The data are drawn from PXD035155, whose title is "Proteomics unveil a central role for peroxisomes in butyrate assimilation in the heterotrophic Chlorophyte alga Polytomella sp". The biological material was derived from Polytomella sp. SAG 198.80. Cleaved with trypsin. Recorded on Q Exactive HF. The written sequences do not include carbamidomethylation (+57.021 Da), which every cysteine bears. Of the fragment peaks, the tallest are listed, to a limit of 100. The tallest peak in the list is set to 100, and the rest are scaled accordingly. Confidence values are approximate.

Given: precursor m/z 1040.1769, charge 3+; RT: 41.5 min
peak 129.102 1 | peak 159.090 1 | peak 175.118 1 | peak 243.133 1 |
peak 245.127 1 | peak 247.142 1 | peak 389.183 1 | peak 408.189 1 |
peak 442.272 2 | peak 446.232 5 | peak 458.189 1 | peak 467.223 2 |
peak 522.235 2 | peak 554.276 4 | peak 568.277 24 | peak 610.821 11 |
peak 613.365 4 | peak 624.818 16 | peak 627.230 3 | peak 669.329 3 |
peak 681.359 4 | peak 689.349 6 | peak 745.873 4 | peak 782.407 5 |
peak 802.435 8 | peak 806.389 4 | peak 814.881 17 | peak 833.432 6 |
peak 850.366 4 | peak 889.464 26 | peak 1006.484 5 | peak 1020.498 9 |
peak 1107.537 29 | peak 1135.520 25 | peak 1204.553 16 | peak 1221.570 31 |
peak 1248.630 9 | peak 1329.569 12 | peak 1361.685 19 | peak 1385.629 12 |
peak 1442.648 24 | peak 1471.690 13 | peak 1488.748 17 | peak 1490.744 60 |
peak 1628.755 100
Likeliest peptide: VFEGVHLSHEIIEPFYNSMSIKDEAAR [99%]
Modified residues: none
Molecular formula: C140H212N36O43S
Calculated monoisotopic mass: 3117.5230 Da
Explained intensity: 74%
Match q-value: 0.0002
Source protein: Glutathione S-transferase (PPAR00522_LOCUS2327, A0A7S0ULC7)
Protein positions: 90-116
Order not fixed by the main ion series: V1-F2, E3-H6, S8-E10, P14-Y16, K22-D23, E24-A26
Peaks accounted for: {"175.118": "y1", "243.133": "internal EI", "245.127": "internal PF", "247.142": "b2", "408.189": "internal PFY", "446.232": "y4", "467.223": "internal LSHE", "554.276": "y10^2", "568.277": "b10^2", "624.818": "b11^2", "669.329": "b6", "681.359": "b12^2", "689.349": "y6", "745.873": "b13^2", "782.407": "b7", "802.435": "y7", "814.881": "y14^2", "889.464": "y8", "1006.484": "b17^2", "1020.498": "y9", "1107.537": "y10", "1204.553": "y11-NH3", "1221.570": "y11", "1248.630": "b11", "1361.685": "b12", "1490.744": "b13", "1628.755": "y14"}